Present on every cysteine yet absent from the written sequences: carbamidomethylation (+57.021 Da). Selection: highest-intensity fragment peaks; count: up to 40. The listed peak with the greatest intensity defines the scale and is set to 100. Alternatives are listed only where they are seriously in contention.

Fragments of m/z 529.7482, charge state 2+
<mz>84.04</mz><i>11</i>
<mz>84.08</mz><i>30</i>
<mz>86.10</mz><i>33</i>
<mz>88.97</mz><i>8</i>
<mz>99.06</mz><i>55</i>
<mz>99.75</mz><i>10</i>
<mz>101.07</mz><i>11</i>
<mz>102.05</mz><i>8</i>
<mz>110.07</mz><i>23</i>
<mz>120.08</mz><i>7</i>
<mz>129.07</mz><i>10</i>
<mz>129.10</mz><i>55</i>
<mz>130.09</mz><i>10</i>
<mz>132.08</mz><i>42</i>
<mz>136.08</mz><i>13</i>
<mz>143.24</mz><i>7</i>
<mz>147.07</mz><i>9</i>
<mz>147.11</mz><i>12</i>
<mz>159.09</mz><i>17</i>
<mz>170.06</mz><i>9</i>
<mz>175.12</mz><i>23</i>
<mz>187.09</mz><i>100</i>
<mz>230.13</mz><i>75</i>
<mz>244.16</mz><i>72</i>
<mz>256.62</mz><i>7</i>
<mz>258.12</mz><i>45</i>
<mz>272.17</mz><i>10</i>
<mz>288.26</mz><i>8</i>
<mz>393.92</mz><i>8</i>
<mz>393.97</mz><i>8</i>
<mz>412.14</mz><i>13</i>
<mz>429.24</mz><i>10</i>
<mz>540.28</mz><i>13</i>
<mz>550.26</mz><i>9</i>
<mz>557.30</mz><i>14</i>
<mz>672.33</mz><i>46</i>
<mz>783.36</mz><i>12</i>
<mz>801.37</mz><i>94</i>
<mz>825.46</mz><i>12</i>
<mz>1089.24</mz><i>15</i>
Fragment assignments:
* 147.11 = y1 +K
* 244.16 = y2 +P
* 429.24 = y4 +GQ
* 557.30 = y5 +Q
* 672.33 = y6 +D
* 801.37 = y7 +E
* 258.12 = b2 +AW
* 129.10 = y1-H2O
* 130.09 = y1-NH3
* 540.28 = y5-NH3
* 783.36 = y7-H2O
* 230.13 = a2
* 84.04 = imm(E-H2O)
* 84.08 = imm(K-NH3)
* 101.07 = imm(Q)
* 102.05 = imm(E)
* 159.09 = imm(W)
Call: AWEDQGQPK
Conf.: 99%
Matched intensity: 55%; Bonds covered: 6 of 8; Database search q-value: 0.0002; Protein: peptidyl-tRNA hydrolase (G4VFP2); Position in protein: 88-96

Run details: The analysed material came from Schistosoma mansoni. Sample details: material: esophageal fragment of adult worm; time: adult, 45 days after mouse infection. Proteins were proteolysed with trypsin. Data were collected on Q Exactive HF.